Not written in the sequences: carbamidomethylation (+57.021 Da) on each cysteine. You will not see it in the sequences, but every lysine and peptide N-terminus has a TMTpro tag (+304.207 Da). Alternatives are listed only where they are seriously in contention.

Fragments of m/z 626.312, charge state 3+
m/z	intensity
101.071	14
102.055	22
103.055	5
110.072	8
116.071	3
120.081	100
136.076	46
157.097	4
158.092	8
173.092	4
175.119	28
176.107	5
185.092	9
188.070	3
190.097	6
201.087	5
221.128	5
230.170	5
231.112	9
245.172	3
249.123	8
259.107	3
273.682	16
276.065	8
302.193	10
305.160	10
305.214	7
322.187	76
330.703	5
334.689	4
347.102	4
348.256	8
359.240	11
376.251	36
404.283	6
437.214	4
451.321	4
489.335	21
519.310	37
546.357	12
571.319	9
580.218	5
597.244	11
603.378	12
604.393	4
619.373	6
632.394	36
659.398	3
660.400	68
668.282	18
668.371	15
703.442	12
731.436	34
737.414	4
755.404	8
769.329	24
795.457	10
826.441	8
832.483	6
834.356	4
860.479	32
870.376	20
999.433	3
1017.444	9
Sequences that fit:
#1 ALGGGAEFTTACDFR: 99%
Elemental formula: C75[13C]7H126N20[15N]2O26S; Calculated monoisotopic mass: 1875.9110 Da; Backbone bonds with an ion: 14 of 14; Taxon: Homo sapiens; Specificity: one end was not made by the enzyme; Residues whose order the peaks leave open: none
Matched peaks: {"E immonium": 102.055, "F immonium": 120.081, "y1-NH3": 158.092, "int TA": 173.092, "y1": 175.119, "int AE": 201.087, "int FT-CO": 221.128, "int FT-H2O": 231.112, "int FT": 249.123, "int CD": 276.065, "y2-NH3": 305.160, "tag ion": 305.214, "y2": 322.187, "int ACD": 347.102, "a1": 348.256, "b1": 376.251, "y3": 437.214, "b2": 489.335, "b3": 546.357, "y4-NH3": 580.218, "y4": 597.244, "b4": 603.378, "b5": 660.400, "y5": 668.282, "a6": 703.442, "b6": 731.436, "y6": 769.329, "a7": 832.483, "b7": 860.479, "y7": 870.376, "y8-H2O": 999.433, "y8": 1017.444}

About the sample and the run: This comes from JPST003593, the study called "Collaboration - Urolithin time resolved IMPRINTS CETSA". The sample originates from Homo sapiens. Sample details: strain: HEK293; material: cells; fraction: 8. Enzymatic digestion was performed using trypsin. MS instrument: Q Exactive | fragmentation: HCD.